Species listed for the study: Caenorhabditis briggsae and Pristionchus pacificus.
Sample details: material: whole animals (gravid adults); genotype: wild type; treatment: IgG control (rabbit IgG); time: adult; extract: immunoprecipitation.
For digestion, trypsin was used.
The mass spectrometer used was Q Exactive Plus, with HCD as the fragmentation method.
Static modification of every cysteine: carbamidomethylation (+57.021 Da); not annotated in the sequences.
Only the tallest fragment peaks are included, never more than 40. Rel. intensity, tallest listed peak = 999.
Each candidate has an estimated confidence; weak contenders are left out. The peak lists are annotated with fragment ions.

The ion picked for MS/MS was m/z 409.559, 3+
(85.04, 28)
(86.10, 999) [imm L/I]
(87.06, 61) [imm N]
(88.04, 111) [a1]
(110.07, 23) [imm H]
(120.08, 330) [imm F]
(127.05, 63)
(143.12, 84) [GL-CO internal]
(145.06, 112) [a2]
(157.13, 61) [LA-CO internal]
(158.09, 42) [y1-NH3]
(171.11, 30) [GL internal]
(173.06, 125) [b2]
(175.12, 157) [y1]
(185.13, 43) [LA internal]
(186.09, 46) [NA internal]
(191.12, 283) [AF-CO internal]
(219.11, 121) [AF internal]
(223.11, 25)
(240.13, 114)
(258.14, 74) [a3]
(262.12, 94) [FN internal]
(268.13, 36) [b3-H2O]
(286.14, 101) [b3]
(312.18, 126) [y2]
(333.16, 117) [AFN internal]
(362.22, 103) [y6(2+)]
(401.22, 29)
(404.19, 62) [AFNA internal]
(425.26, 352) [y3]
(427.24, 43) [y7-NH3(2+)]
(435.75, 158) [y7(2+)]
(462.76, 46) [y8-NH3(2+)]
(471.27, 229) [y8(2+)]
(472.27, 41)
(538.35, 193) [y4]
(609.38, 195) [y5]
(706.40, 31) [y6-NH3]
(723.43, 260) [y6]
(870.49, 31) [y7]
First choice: DGLAFNAILHR, almost certain, 99%
Chemical formula: C55H87N17O15
Share of listed intensity explained: 94%
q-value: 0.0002
Measured neutral mass: 1225.655 Da
Stretches of unproven order: D1-G2